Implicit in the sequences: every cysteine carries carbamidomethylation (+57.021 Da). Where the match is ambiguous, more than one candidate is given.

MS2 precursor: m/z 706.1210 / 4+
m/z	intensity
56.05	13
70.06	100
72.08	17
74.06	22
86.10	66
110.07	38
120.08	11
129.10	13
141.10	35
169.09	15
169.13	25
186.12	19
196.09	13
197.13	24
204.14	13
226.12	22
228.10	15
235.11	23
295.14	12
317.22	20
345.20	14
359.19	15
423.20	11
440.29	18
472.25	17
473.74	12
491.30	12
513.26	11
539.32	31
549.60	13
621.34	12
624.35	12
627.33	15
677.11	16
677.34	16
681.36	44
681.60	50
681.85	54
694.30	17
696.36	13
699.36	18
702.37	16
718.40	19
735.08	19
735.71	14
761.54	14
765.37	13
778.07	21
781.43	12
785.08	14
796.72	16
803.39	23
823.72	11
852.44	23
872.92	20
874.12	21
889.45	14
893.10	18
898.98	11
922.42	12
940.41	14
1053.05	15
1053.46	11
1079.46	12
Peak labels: 70.06 imm. P, 72.08 imm. V, 74.06 y1++, 86.10 imm. L/I, 110.07 imm. H, 120.08 imm. F, 129.10 y1-H2O, 169.13 a2, 186.12 y2-H2O, 197.13 b2, 204.14 y2, 317.22 y3, 440.29 internal NLVL, 472.25 b5, 539.32 y10++, 681.36 y26++++, 681.60 y26++++ iso1, 681.85 y26++++ iso2, 718.40 b7, 872.92 b17++, 898.98 y17++
Match: VPAGFFVGSYVHGAMHSPSLHNLVLGK
Chance of being right: 0.90
Modified residues: none
Monoisotopic mass: 2820.4534 Da
Backbone bonds with an ion: 9 of 26
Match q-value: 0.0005

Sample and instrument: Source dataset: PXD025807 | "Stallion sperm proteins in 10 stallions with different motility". This sample is of Equus caballus origin. Sample conditions: material: spermatozoa; method: reversed-phase UHPLC, positive ESI, Q-TOF, auto MS/MS, label-free. The protein sample was treated with trypsin for digestion. Method used for fragmentation: CID.